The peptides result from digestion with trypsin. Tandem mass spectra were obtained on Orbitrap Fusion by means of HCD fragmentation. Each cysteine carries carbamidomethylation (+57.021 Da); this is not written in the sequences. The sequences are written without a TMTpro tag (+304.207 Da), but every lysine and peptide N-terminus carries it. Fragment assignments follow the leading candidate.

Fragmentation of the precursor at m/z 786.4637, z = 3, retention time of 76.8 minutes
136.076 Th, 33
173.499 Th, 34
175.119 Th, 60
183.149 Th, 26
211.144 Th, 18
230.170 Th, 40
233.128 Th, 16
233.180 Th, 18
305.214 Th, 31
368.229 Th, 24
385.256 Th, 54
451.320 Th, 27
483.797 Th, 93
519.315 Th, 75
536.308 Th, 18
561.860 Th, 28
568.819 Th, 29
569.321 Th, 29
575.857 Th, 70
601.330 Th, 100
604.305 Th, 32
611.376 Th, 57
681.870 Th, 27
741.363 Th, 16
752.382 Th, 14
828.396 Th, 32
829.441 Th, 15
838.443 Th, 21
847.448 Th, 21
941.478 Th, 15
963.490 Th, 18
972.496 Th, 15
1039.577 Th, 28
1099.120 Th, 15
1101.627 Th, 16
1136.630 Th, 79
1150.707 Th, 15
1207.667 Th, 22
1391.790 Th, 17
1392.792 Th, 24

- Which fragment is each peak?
  175.119 (y1), 183.149 (PL-CO internal), 211.144 (PL internal), 305.214 (intact tag), 368.229 (y3-NH3), 385.256 (y3), 483.797 (b3^2), 519.315 (b4^2), 536.308 (PPLLD internal), 568.819 (y10^2), 569.321 (y10^2+i), 575.857 (b5^2), 601.330 (y5), 611.376 (b6^2), 829.441 (y7), 1039.577 (y9), 1136.630 (y10), 1150.707 (b5), 1207.667 (y11), 1391.790 (y13), 1392.792 (y13+i)

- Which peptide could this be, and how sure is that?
  KNDALAPPLLDSEPLR
ID confidence: 99%

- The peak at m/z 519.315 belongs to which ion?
  m/z 519.315, ion b4^2, the first 4 residues (KNDA), charge 2+.

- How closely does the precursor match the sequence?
  That is an error of +3.4 ppm, since the calculated m/z is 786.4610.

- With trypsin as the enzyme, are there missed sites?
  1 left uncut: after K1.

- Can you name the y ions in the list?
  y1, y3, y5, y7, y9, y10, y11 and y13.